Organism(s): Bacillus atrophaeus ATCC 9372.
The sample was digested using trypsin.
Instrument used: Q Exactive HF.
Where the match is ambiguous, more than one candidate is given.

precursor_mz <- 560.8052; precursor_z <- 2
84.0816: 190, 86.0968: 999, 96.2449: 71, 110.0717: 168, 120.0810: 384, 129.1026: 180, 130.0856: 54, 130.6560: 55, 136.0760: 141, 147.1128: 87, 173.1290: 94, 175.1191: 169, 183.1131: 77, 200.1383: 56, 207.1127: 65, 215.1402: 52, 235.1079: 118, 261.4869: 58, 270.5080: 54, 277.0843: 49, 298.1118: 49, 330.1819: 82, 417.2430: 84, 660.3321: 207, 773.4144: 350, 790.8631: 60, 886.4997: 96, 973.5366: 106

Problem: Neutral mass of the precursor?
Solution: 1119.596 Da = 2 × (m/z − 1.00728).

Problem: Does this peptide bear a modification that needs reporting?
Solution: No, there is none to report.

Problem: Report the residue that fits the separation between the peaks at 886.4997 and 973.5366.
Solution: Spacing 87.0369 -> serine (S), residue mass 87.0320.

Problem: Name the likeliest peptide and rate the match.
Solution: FSILNELER
Estimated probability: 99%
Could also be: none found

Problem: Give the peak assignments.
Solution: 86.0968 (immonium L/I), 120.0810 (immonium F), 175.1191 (y1), 207.1127 (a2), 235.1079 (b2), 330.1819 (b3-H2O), 417.2430 (y3), 660.3321 (y5), 773.4144 (y6), 886.4997 (y7), 973.5366 (y8)

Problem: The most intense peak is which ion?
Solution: The peak at m/z 86.0968 comes from immonium L/I, that is, the immonium ion of leucine or isoleucine.